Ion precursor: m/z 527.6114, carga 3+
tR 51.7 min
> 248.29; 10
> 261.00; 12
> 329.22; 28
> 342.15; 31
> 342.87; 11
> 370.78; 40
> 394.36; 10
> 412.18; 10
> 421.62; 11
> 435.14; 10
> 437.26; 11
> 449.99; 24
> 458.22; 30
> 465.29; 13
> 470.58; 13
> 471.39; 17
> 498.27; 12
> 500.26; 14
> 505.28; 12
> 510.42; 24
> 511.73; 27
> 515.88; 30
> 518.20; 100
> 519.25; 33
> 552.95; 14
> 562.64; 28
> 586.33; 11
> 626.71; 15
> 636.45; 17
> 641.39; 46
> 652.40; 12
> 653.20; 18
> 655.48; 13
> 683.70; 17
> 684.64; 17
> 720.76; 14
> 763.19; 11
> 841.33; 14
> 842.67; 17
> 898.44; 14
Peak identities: y3 +GPR = 329.22, y4 +E = 458.22, y6 +GA = 586.33, y7++ +P = 342.15, y8++ +G = 370.78, y9++ +E = 435.14, y13++ = 636.45, b6 = 641.39, b9 +AEG = 898.44, b9++ = 449.99, b10++ +P = 498.27, b14++ = 655.48, b8-H2O++ = 412.18, a5 = 500.26, b12++ or y12++ = 562.64
Candidate sequences:
1. PVLM[Oxidation]ALAEGPGAEGPR, probability 0.98
Modifications: oxidation on M4; Formula: C68H113N19O22S; Theoretical neutral mass: 1579.8028 Da; Matched intensity: 41%; Backbone bonds with an ion: 9 of 15; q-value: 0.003; Organism: Homo sapiens; Neutral mass: 1579.812 Da; Residues the ladder does not order: P1-L3, M4-L6, G11-A12, P15-R16

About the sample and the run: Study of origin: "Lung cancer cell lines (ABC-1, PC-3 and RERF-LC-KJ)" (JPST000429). The sample was taken from Homo sapiens. Conditions of this sample: strain: RERF-LC-KJ; material: cells; health: lung adenocarcinoma. Digestion protease: trypsin. The spectra come from LTQ Orbitrap, and fragmentation was by CID. Expect fragment mass errors of up to 0.5 m/z.